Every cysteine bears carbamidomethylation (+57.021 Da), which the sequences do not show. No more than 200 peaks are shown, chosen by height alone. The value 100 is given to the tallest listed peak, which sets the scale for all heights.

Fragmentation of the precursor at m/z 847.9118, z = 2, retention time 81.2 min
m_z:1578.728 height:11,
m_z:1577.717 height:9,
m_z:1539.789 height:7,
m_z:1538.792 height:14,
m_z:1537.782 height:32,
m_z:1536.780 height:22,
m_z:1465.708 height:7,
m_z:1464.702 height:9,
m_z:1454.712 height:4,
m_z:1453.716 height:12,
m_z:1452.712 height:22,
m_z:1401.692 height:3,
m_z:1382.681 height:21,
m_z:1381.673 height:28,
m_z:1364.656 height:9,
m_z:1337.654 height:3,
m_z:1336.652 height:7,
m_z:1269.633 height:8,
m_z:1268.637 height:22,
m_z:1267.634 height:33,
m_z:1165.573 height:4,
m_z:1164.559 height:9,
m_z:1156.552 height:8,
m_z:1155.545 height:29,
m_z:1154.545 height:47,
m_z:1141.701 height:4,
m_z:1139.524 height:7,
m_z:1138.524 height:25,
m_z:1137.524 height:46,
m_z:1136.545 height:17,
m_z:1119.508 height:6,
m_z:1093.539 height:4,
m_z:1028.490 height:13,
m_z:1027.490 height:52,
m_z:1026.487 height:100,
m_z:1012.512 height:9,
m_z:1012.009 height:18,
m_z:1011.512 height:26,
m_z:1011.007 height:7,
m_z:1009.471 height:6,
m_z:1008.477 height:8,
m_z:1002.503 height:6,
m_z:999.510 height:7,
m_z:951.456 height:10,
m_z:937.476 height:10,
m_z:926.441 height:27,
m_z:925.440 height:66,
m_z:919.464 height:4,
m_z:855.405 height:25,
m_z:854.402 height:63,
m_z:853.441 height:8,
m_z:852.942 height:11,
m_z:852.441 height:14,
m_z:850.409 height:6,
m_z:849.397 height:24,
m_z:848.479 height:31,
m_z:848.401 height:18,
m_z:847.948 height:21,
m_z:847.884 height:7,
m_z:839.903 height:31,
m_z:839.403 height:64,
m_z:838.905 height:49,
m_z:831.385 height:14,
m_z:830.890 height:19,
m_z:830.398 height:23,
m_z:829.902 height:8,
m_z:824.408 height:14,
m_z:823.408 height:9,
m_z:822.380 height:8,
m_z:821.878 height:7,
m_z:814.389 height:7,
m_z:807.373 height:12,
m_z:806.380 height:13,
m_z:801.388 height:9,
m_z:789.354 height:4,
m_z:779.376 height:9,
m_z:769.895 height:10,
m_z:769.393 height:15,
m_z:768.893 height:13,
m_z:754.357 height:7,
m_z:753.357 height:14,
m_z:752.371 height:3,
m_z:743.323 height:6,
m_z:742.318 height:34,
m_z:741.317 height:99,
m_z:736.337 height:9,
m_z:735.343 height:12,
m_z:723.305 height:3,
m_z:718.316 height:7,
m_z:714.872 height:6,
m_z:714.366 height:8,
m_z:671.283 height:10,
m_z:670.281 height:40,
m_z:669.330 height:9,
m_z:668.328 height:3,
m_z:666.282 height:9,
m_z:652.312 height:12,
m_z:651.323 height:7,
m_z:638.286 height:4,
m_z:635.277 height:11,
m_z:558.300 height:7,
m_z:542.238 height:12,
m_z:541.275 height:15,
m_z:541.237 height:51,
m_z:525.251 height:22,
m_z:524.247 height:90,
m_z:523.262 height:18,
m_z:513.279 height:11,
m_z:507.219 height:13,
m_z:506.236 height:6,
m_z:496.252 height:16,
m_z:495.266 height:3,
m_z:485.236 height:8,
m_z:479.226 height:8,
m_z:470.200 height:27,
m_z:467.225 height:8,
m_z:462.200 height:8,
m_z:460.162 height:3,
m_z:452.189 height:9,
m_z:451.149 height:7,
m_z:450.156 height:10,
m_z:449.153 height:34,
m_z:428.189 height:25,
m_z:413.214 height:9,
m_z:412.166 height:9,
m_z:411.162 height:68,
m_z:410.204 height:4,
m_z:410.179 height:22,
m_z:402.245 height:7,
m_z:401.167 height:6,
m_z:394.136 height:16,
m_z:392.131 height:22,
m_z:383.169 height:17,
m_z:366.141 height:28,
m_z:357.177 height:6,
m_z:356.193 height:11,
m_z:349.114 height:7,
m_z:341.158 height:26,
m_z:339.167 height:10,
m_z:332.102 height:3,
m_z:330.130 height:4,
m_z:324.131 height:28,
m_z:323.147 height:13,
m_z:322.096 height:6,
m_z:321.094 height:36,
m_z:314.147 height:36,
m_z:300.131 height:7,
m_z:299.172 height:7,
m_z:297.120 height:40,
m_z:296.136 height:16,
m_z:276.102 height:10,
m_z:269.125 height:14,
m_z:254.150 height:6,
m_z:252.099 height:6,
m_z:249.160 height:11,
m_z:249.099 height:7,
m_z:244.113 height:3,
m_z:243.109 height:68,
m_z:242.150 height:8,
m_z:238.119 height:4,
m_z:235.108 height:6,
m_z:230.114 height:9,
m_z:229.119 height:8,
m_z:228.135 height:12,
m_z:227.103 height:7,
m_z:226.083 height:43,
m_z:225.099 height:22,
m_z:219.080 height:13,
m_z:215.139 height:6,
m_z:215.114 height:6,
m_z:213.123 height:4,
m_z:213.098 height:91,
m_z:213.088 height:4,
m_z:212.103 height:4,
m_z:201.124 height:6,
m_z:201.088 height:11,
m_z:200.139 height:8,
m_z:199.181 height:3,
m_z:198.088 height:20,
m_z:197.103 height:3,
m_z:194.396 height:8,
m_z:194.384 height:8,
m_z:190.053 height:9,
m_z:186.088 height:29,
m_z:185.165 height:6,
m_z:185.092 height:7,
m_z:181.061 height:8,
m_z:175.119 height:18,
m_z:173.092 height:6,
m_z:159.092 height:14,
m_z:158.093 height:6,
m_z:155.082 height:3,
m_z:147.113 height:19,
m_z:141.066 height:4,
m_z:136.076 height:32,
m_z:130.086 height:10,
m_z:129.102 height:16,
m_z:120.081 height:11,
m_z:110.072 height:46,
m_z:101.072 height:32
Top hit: QNANLQTAIAEAEQHG
Assignment confidence: 99%
Chemical formula: C69H111N23O27
Theoretical neutral mass: 1693.8020 Da
Precursor error: +4.2 ppm
Cleavages seen: 13 of 15
From protein: Keratin, type II cytoskeletal 3 (KRT3, P12035)
Position in protein: 438-453
Species: Homo sapiens
Observed mass: 1693.809 Da
Fragment assignments: 1026.487 -> y10+, 741.317 -> y7+, 213.098 -> y2+, 524.247 -> b5-NH3+, 243.109 -> b2+, 411.162 -> b4-NH3+, 925.440 -> y9+, 839.403 -> precursor-NH3++, 854.402 -> y8+, 1027.490 -> y10+ isotope, 541.237 -> y5+, 838.905 -> precursor-H2O++, 1154.545 -> y11+, 110.072 -> Imm-H, 1137.524 -> y11-NH3+, 226.083 -> b2-NH3+, 670.281 -> y6+, 297.120 -> b3-NH3+, 314.147 -> b3+, 742.318 -> y7+ isotope, 1267.634 -> y12+, 101.072 -> a1+, 839.903 -> precursor-NH3++ isotope, 1155.545 -> y11+ isotope, 186.088 -> NA internal, 324.131 -> y3-NH3+, 1381.673 -> y13+, 470.200 -> y4+, 926.441 -> y9+ isotope, 341.158 -> y3+, 1138.524 -> y11-NH3+ isotope, 428.189 -> b4+, 855.405 -> y8+ isotope, 1268.637 -> y12+ isotope, 525.251 -> b5-NH3+ isotope, 1452.712 -> y14+, 225.099 -> b2-H2O+, 410.179 -> b4-H2O+, 1382.681 -> y13+ isotope, 523.262 -> b5-H2O+, 1136.545 -> y11-H2O+, 296.136 -> b3-H2O+, 541.275 -> b5+, 753.357 -> b7-NH3+, 323.147 -> y3-H2O+, 1028.490 -> y10+ 2nd isotope, 652.312 -> b6-NH3+, 228.135 -> NL internal, 542.238 -> y5+ isotope, 1453.716 -> y14+ isotope, 356.193 -> NLQ internal, 201.088 -> AE internal, 513.279 -> a5+, 937.476 -> b9-NH3+, 671.283 -> y6+ isotope, 669.330 -> b6+, 823.408 -> b8-H2O+, 412.166 -> b4-NH3+ isotope, 230.114 -> QT internal, 1364.656 -> y13-NH3+, 801.388 -> b15-H2O++, 1464.702 -> b14-H2O+, 413.214 -> NANL internal, 452.189 -> y4-H2O+, 1269.633 -> y12+ 2nd isotope, 242.150 -> LQ internal, 200.139 -> NL-CO internal, 1156.552 -> y11+ 2nd isotope, 1008.477 -> y10-H2O+, 1465.708 -> b14-H2O+ isotope, 651.323 -> b6-H2O+, 299.172 -> ANL internal, 1336.652 -> b13-H2O+, 754.357 -> b7-NH3+ isotope, 1139.524 -> y11-NH3+ 2nd isotope, 300.131 -> NAN internal, 743.323 -> y7+ 2nd isotope, 401.167 -> AEAE internal, 158.093 -> NA-CO internal, 173.092 -> TA internal, 215.114 -> a2+, 330.130 -> EAE internal, 212.103 -> QT-H2O internal, 1454.712 -> y14+ 2nd isotope, 155.082 -> TA-H2O internal, 244.113 -> b2+ isotope, 752.371 -> b7-H2O+, 1337.654 -> b13-H2O+ isotope, 723.305 -> y7-H2O+

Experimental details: Organism(s): Homo sapiens. Experimental condition: material: saliva; clinical group: healthy; fraction: 1. These are HCD spectra.